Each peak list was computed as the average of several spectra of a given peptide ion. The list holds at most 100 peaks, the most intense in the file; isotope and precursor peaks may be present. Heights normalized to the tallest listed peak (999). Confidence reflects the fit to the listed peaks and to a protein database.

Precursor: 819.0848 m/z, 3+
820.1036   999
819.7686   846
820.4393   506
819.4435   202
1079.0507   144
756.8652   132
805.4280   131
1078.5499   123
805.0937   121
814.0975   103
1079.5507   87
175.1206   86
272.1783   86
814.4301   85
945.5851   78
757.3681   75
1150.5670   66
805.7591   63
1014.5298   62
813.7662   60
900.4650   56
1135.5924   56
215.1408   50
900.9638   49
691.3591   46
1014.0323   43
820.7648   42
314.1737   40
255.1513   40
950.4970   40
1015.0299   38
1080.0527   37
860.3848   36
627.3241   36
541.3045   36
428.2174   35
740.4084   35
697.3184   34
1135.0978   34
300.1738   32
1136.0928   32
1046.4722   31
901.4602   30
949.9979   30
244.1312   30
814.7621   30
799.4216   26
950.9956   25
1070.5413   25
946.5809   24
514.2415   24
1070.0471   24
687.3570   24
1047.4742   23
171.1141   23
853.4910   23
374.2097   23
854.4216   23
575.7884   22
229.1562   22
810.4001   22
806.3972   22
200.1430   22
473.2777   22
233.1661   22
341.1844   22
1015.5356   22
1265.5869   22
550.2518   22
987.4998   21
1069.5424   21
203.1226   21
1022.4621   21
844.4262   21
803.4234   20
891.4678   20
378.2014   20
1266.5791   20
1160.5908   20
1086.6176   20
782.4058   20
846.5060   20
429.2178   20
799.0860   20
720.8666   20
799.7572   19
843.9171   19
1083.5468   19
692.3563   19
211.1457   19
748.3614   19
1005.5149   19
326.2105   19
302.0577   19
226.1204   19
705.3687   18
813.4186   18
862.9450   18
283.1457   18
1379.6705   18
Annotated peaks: y1 +R at 175.1206, y4 +SHD at 514.2415, y5 +I at 627.3241, y5^2 at 314.1737, y6 +I at 740.4084, y7 +I at 853.4910, y14^2 at 843.9171, y15^2 +L at 900.4650, y16^2 +V at 949.9979, y17^2 +Q at 1014.0323, y18^2 +E at 1078.5499, y19^2 +L at 1135.0978, b2 +WL at 300.1738, b18^2 at 1083.5468, y15-H2O^2 at 891.4678, y17-NH3^2 at 1005.5149, y18-H2O^2 at 1069.5424, a2 at 272.1783, prec-NH3^3 at 813.4186, y14^2 iso1 at 844.4262, y15^2 iso1 at 900.9638, y15^2 iso2 at 901.4602, y16^2 iso1 at 950.4970, y16^2 iso2 at 950.9956, y17^2 iso1 at 1014.5298, y17^2 iso2 at 1015.0299, y17^2 iso3 at 1015.5356, y18-H2O^2 iso1 at 1070.0471, y18-H2O^2 iso2 at 1070.5413, y18^2 iso1 at 1079.0507, y18^2 iso2 at 1079.5507, y18^2 iso3 at 1080.0527, y19^2 iso1 at 1135.5924, y19^2 iso2 at 1136.0928
Top hit: WLEQVLNERDSTMIIISHDR (0.99)
Molecular formula: C106H171N31O34S
Monoisotopic mass: 2454.2325 Da
Matched intensity: 24%
Protein match: Probable ATP-binding protein YbiT (ybiT, P0A9U3)

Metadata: The origin of the sample is Escherichia coli. Fragmentation type: HCD.